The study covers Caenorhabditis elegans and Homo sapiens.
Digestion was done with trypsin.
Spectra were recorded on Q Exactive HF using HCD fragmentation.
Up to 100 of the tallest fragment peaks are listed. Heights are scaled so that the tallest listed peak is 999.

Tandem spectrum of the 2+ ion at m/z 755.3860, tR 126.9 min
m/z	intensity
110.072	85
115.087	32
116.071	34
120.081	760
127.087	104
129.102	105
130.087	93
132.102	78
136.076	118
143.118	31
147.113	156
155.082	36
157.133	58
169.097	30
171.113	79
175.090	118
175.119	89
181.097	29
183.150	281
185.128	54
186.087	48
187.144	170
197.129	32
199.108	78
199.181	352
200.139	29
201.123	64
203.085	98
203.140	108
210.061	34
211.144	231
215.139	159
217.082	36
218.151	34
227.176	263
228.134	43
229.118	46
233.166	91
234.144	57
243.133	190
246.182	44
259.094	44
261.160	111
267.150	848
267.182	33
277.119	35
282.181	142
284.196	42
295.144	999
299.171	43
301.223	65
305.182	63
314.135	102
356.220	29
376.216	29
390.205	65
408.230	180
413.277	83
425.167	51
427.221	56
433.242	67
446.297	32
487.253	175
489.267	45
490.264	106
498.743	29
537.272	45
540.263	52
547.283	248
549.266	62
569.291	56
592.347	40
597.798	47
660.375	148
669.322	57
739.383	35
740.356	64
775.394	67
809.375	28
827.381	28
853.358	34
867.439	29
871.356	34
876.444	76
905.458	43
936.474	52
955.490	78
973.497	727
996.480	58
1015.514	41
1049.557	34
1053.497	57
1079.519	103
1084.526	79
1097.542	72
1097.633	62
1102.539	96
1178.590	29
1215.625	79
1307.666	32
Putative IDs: {"FFLEPTDLGGGAASK": 0.99}
Elemental formula: C69H104N16O22
Matched intensity: 60%
Bonds covered: 13 of 14
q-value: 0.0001
From protein: Phosphatidylinositol-3-phosphatase SAC1 (sacm-1l, Q93641)
Residues: 23-37
Organism: Caenorhabditis elegans
Observed mass: 1508.757 Da
Order not shown by the fragments: none
Explained peaks: 147.113 y1 +K, 234.144 y2 +S, 305.182 y3 +A, 376.216 y4 +A, 433.242 y5 +G, 490.264 y6 +G, 547.283 y7 +G, 660.375 y8 +L, 775.394 y9 +D, 876.444 y10 +T, 973.497 y11 +P, 487.253 y11(2+), 1102.539 y12 +E, 1215.625 y13 +L, 295.144 b2 +FF, 408.230 b3 +L, 537.272 b4 +E, 129.102 y1-H2O, 130.087 y1-NH3, 955.490 y11-H2O, 1084.526 y12-H2O, 267.150 a2, 143.118 internal LG-CO, 171.113 internal LG, 181.097 internal PT-H2O, 186.087 internal GGA, 199.108 internal PT, 201.123 internal DL-CO, 215.139 internal LE-CO, 217.082 internal TD, 228.134 internal LGG, 229.118 internal DL, 233.166 internal FL-CO, 243.133 internal LE, 261.160 internal FL, 314.135 internal PTD, 390.205 internal FLE, 427.221 internal PTDL, 120.081 F immonium